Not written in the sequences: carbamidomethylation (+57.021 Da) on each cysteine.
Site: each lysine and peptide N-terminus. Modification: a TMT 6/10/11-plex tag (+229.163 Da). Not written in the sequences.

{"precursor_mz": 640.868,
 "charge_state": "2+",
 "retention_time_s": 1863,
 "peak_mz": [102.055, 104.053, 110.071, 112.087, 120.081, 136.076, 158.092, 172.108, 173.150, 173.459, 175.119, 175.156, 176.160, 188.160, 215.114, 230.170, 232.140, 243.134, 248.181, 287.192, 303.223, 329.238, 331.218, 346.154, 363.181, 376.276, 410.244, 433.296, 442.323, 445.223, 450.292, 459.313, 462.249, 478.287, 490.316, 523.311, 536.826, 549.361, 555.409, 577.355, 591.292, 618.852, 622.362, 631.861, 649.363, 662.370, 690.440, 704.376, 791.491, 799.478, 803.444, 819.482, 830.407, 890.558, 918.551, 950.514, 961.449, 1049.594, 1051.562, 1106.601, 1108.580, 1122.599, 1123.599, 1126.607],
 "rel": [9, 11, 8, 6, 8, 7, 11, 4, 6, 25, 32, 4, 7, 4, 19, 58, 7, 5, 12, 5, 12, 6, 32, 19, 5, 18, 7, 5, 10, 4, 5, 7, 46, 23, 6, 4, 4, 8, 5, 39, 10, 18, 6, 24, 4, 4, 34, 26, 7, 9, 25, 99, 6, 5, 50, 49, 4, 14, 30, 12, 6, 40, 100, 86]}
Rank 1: TFVLEVMGR (99%)
Modifications: only the fixed ones
Calculated mass: 1279.7161 Da
Cleavages seen: 8 of 8
Observed mass: 1279.721 Da
Assignments:
102.055,imm(E)
104.053,imm(M)
112.087,imm(R-NH3)
120.081,imm(F)
158.092,y1-NH3
175.119,y1
215.114,y2-NH3
230.170,intact tag
232.140,y2
243.134,internal LE
303.223,a1
331.218,b1
346.154,y3-NH3
363.181,y3
445.223,y4-NH3
450.292,a2
462.249,y4
478.287,b2
549.361,a3
577.355,b3
591.292,y5
631.861,p-H2O^2
690.440,b4
704.376,y6
791.491,a5
803.444,y7
819.482,b5
890.558,a6
918.551,b6
950.514,y8
1049.594,b7

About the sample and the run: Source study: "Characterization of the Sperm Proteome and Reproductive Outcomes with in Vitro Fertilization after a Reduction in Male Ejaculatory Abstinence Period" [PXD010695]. This one is from Homo sapiens. Recorded for this sample: material: sperm from semen; clinical group: normal. The peptides result from digestion with trypsin. For these measurements the instrument was Orbitrap Fusion and fragmentation was done by HCD.